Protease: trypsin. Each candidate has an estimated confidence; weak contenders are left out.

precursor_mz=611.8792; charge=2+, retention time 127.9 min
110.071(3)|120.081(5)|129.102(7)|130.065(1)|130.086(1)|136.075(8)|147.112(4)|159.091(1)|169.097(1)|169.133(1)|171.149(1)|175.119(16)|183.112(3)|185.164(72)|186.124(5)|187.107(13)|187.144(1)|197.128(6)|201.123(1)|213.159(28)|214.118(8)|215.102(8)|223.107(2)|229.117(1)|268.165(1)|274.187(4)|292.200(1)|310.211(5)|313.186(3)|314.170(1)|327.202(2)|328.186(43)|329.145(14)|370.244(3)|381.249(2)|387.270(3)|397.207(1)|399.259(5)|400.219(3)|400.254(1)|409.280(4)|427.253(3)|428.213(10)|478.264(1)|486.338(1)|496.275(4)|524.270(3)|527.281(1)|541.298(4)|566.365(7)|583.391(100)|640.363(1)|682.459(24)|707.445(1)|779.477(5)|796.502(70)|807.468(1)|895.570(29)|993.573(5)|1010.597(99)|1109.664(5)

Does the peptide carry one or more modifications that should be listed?
No modification to report.

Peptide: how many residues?
Number of residues: 11.

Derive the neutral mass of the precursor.
(m/z − 1.00728) × 2 = 1221.744 Da.

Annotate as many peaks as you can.
169.133 -> internal VP-CO, 175.119 -> y_1, 185.164 -> a_2, 186.124 -> internal VN-CO, 187.107 -> internal VD-CO, 197.128 -> internal VP, 213.159 -> b_2, 214.118 -> internal VN, 215.102 -> internal VD, 274.187 -> y_2, 292.200 -> y_5 2+, 310.211 -> internal PVI, 313.186 -> internal VNV, 314.170 -> internal VDV, 328.186 -> b_3, 329.145 -> internal DVN, 370.244 -> y_3-NH3, 387.270 -> y_3, 399.259 -> a_4, 409.280 -> internal VPVI, 427.253 -> b_4, 428.213 -> internal VDVN, 486.338 -> y_4, 524.270 -> b_5-NH3, 541.298 -> b_5, 566.365 -> y_5-NH3, 583.391 -> y_5, 640.363 -> b_6, 682.459 -> y_6, 779.477 -> y_7-NH3, 796.502 -> y_7, 895.570 -> y_8, 993.573 -> y_9-NH3, 1010.597 -> y_9, 1109.664 -> y_10

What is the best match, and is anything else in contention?
LVDVNVPVIVR
Reliability: near certain, 99%

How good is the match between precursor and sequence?
Expected m/z 611.8795; deviation -0.5 ppm.

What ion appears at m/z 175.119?
The m/z 175.119 peak is y_1, meaning the last residue (R), charge 1+.

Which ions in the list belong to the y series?
y1, y2, y3, y4, y5, y6, y7, y8, y9 and y10.

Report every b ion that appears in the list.
b2, b3, b4, b5 and b6.